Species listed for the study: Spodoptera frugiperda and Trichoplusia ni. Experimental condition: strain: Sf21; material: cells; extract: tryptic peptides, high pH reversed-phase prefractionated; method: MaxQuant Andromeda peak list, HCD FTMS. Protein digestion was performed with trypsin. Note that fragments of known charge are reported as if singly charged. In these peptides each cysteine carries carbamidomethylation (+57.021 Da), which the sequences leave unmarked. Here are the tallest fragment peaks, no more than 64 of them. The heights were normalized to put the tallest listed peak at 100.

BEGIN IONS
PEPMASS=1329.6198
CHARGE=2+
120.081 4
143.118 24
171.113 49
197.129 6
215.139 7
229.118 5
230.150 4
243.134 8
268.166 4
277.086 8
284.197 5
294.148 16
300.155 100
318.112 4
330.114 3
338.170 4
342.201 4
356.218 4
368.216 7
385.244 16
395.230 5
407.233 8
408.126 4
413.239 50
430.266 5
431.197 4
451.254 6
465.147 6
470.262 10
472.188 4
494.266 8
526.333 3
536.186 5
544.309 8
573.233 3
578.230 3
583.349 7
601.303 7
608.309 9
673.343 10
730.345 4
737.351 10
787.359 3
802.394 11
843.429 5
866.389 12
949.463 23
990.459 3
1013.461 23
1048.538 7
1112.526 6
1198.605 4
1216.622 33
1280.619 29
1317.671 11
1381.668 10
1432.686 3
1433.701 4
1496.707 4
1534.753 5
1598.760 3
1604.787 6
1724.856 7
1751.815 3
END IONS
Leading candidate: AVEIIGMEM[+15.9949]ATDTPAVFEENSLM[+15.9949]K
Estimated confidence: fairly confident
Formula: C113H184N26O41S3 | Theoretical neutral mass: 2657.2274 Da | Share of listed intensity explained: 85% | Bonds covered: 17 of 23 | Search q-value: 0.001 | Order taken from the database: A1-V2, I5-G6, M7-E8, A10-T11, P14-A15, M23-K24
Ion assignments: 294.148 (y2) | 407.233 (y3) | 494.266 (y4) | 608.309 (y5) | 737.351 (y6) | 866.389 (y7) | 1013.461 (y8) | 1112.526 (y9) | 1280.619 (y11) | 1381.668 (y12) | 1496.707 (y13) | 171.113 (b2) | 300.155 (b3) | 413.239 (b4) | 583.349 (b6) | 843.429 (b8) | 990.459 (b9) | 230.150 (y2-64) | 430.266 (y4-64) | 544.309 (y5-64) | 802.394 (y7-64) | 949.463 (y8-64) | 1048.538 (y9-64) | 1216.622 (y11-64) | 1317.671 (y12-64) | 1604.787 (y15-64) | 1751.815 (y16-64) | 395.230 (b4-18) | 143.118 (a2) | 385.244 (a4) | 215.139 (int(EI-28)) | 229.118 (int(VE)) | 243.134 (int(EI)) | 268.166 (int(PAV)) | 277.086 (int(EM[+15.9949])) | 284.197 (int(IIG)) | 318.112 (int(GME)) | 342.201 (int(VEI)) | 356.218 (int(EII)) | 408.126 (int(MEM[+15.9949])) | 431.197 (int(IGME)) | 465.147 (int(GMEM[+15.9949])) | 120.081 (imm(F))